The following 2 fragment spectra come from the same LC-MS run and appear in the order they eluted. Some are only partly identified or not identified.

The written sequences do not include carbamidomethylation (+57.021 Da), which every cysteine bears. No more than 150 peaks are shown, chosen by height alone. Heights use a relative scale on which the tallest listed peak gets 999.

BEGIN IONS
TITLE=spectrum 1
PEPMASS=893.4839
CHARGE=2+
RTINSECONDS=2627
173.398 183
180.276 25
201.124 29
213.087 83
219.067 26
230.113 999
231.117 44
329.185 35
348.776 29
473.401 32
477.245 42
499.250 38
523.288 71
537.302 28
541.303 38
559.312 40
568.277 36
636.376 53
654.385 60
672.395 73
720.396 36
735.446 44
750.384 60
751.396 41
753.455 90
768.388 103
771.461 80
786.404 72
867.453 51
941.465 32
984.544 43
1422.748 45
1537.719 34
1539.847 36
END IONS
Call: not identified

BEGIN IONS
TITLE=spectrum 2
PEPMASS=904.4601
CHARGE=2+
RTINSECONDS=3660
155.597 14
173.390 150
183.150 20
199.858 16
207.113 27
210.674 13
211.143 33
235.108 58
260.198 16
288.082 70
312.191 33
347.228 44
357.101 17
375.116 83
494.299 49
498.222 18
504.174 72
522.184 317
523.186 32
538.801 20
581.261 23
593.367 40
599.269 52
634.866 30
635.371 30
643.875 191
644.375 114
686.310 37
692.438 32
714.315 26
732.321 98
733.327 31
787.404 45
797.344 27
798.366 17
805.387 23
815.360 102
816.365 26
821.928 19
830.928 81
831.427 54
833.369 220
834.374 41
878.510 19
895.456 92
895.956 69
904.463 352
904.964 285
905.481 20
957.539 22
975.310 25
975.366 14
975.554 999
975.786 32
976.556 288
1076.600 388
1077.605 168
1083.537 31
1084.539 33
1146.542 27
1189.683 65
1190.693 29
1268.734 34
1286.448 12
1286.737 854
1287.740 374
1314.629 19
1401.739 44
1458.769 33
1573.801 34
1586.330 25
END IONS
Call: unassigned

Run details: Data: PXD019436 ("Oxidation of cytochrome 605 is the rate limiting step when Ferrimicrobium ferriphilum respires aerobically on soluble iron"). The sample comes from Ferrimicrobium acidiphilum DSM 19497. The protease here was trypsin. The peptide ions were fragmented by HCD; the mass spectrometer was Orbitrap Fusion.